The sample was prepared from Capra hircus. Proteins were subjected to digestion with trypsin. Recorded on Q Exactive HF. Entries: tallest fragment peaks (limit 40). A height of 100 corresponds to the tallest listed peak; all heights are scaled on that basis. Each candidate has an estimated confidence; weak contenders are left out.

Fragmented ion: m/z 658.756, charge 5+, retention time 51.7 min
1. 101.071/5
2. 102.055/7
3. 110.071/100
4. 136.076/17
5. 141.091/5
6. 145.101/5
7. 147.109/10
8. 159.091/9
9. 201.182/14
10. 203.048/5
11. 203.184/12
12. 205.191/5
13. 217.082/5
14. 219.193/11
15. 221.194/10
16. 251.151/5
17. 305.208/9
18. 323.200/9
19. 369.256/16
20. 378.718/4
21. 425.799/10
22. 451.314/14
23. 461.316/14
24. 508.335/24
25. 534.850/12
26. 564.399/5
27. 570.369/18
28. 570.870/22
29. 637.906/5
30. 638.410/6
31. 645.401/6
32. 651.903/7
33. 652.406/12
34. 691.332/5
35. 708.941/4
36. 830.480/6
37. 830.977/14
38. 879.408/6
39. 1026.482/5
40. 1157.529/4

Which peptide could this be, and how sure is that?
* [iTRAQ8plex]-K[iTRAQ8plex]LAFAYLEDLHSEFDEQHGK[iTRAQ8plex] [99%]

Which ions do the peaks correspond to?
y1 = 451.31 | y2 = 508.34 | y3^2 = 323.20 | b1^2 = 369.26 | b2^2 = 425.80 | b3^2 = 461.32 | b4^2 = 534.85 | b5^2 = 570.37 | b6^2 = 651.90 | b9^2 = 830.48 | y4-17^2 = 378.72 | SE internal = 217.08 | Q immonium = 101.07 | E immonium = 102.06 | H immonium = 110.07 | Y immonium = 136.08 | cleaved tag = 305.21 | b5^2 13C = 570.87

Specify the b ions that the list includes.
b1, b2, b3, b4, b5, b6 and b9.